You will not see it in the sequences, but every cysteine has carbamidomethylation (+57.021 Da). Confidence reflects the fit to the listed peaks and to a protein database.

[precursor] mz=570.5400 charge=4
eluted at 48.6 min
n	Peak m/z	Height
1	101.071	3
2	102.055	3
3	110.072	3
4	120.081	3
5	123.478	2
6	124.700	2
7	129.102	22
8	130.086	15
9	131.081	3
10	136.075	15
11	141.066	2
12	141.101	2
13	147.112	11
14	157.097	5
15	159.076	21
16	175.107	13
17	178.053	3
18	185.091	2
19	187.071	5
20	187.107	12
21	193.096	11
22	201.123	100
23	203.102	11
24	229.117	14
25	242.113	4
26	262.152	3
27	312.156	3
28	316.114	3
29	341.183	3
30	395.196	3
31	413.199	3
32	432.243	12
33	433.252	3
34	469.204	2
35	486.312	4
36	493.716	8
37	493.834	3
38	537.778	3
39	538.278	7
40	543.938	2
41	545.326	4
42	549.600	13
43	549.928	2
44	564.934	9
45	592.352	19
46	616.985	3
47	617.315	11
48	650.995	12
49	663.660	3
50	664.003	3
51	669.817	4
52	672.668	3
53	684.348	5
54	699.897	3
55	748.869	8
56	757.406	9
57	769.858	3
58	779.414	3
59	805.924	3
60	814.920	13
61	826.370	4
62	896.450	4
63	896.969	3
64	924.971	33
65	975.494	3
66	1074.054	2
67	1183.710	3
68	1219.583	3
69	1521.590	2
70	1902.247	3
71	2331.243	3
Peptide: DLTTGYDDSQPDKKAVLPTSK
Match confidence: firm
Molecular formula: C98H159N25O37
Calculated monoisotopic mass: 2278.1329 Da
Error: -0.9 ppm
Bonds covered: 12 of 20
Protein's organism: Homo sapiens
Measured neutral mass: 2278.131 Da
Identified fragments: [(201.12, "a2"), (924.97, "y17(2+)"), (129.10, "y1-H2O"), (159.08, "internal-TG"), (592.35, "y11(2+)"), (136.08, "Imm-Y"), (130.09, "y1-NH3"), (229.12, "b2"), (175.11, "internal-TT-CO"), (814.92, "y15(2+)"), (432.24, "y4"), (147.11, "y1"), (203.10, "internal-TT"), (757.41, "y14(2+)"), (684.35, "y19(3+)"), (486.31, "y9(2+)"), (545.33, "y5"), (896.45, "y16(2+)"), (699.90, "y13(2+)"), (341.18, "internal-PDK"), (312.16, "b3-H2O"), (616.99, "y17(3+)"), (101.07, "Imm-Q"), (975.49, "y18(2+)"), (131.08, "internal-TG-CO"), (805.92, "y15-H2O(2+)"), (1183.71, "y11"), (413.20, "b4-H2O"), (1074.05, "y20-NH3(2+)"), (185.09, "internal-TT-H2O"), (141.07, "internal-TG-H2O")]

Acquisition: Organism(s): Homo sapiens. The study asks which proteins released by acute myeloid leukemia blasts, either as soluble secreted factors or in extracellular vesicles such as exosomes, might mediate apoptosis resistance as measured by the Anti-Apoptotic Index. This part holds 10 runs in two series (A and B, five each). Sample conditions: clinical group: acute myeloid leukemia; method: Q Exactive LC-MS/MS. Protein cleavage by trypsin. Fragmentation | HCD.